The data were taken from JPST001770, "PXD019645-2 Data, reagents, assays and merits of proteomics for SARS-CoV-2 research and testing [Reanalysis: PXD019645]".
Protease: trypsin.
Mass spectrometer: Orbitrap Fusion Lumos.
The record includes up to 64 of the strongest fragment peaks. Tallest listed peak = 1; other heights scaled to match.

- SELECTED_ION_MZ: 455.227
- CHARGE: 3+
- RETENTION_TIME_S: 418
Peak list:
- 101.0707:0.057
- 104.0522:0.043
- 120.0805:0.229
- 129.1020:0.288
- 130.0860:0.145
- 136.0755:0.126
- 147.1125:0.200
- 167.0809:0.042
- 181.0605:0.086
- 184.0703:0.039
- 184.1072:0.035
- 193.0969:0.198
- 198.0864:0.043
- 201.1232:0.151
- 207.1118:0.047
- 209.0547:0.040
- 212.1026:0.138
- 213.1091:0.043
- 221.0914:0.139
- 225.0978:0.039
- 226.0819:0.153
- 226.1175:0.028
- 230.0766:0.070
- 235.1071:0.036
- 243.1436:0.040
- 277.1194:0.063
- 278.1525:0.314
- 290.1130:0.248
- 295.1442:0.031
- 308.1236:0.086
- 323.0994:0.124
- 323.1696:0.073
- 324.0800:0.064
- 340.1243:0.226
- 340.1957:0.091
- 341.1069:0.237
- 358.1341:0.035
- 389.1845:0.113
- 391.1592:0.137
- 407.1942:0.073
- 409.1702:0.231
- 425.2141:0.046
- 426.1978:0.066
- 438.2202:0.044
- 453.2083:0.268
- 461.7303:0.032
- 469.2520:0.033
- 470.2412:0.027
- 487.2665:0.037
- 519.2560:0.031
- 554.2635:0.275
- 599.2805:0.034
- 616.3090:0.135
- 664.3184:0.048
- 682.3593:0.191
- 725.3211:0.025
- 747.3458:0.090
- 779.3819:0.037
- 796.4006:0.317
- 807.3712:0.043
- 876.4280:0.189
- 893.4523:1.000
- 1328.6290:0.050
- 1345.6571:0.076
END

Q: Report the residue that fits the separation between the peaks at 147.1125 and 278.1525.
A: The spacing of 131.0400 matches methionine (M), whose residue mass is 131.0405.

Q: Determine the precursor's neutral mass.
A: It is 1362.659 Da, since (m/z − 1.00728) × 3 gives that value.

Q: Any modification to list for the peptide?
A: No, nothing to report.

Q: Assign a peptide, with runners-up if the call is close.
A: QNDIPNKFEMK
Probability correct: 99%
Close rivals: n/a

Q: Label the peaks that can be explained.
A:
mz,ion
101.0707,a1
104.0522,immonium M
120.0805,immonium F
129.1020,y1-H2O
130.0860,y1-NH3
147.1125,y1
184.1072,int(PN-CO)
212.1026,int(PN)
225.0978,b2-H2O
226.0819,b2-NH3
230.0766,int(ND)
243.1436,int(NK)
277.1194,int(FE)
278.1525,y2
340.1243,b3-H2O
340.1957,int(PNK)
341.1069,b3-NH3
358.1341,b3
389.1845,y3-H2O
407.1942,y3
438.2202,y7-H2O^2+
453.2083,b4-H2O
470.2412,b8-H2O^2+
487.2665,int(PNKF)
519.2560,int(NKFE)
554.2635,y4
616.3090,int(PNKFE)
682.3593,y5
747.3458,int(PNKFEM)
796.4006,y6
876.4280,y7-NH3
893.4523,y7